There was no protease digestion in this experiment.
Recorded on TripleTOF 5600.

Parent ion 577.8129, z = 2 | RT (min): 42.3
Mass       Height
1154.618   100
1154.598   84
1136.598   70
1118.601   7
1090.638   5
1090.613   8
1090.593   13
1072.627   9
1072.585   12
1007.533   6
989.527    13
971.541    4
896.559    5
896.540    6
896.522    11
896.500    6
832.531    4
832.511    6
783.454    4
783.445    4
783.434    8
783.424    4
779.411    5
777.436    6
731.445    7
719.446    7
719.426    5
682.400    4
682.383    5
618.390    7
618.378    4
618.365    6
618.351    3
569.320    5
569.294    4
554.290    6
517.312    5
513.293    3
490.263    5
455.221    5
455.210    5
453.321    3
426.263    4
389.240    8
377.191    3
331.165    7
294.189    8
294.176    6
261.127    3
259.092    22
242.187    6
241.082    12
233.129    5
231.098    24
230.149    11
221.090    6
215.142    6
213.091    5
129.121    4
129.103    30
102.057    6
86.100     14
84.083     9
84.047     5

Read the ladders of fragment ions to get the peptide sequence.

At charge 2+, a precursor m/z of 577.8129 gives a neutral mass of 1153.611 Da.

y ions in order from the C-terminus, measured from water plus a proton (19.018):
y2 294.176: +275.158 = a gap that may be F + K (this step gives no order)
y4 554.290: +260.114 = a gap that may be L/I + M(+15.99), or P + Y (this step gives no order)
y5 682.400: +128.110 = K
y6 783.445: +101.045 = T
y7 896.522: +113.077 = L/I
From the end of the y ladder to the whole peptide (MH+): 258.10 = maybe E + E

b fragments, read from the N-terminus, starting with one proton (1.007):
b2 259.092: +258.085 = maybe E + E
b ion 989.527: +730.435 = a stretch of undetermined residues
From the last b ion to the whole peptide (MH+, less water): 147.08 = F

Across the two ladders, b 989.527 to the complement of y 294.176: 128.08 = K

So far the sequence reads (258.085 Da)LTK(260.114 Da)KF, with masses in place of the unread parts. Leu and Ile weigh the same, so both are written L.

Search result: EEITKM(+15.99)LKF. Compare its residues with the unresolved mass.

The gap of 258.085 is EE, calculated 258.085.
The gap of 260.114 is M(+15.99)L, calculated 260.119.
Peptide mass: 1153.605 Da (calculated).

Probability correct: 0.99
Ion assignments:
294.176 y2
554.290 y4
682.400 y5
783.445 y6
896.522 y7
513.293 y8 2+
259.092 b2
989.527 b8
618.390 y5-CH4SO
719.446 y6-CH4SO
832.531 y7-CH4SO
1007.533 y8-H2O
241.082 b2-H2O
455.210 b4-H2O
971.541 b8-H2O
102.057 a1
231.098 a2
569.294 precursor-NH3 2+
1154.618 precursor
84.047 imm E-H2O
84.083 imm K-NH3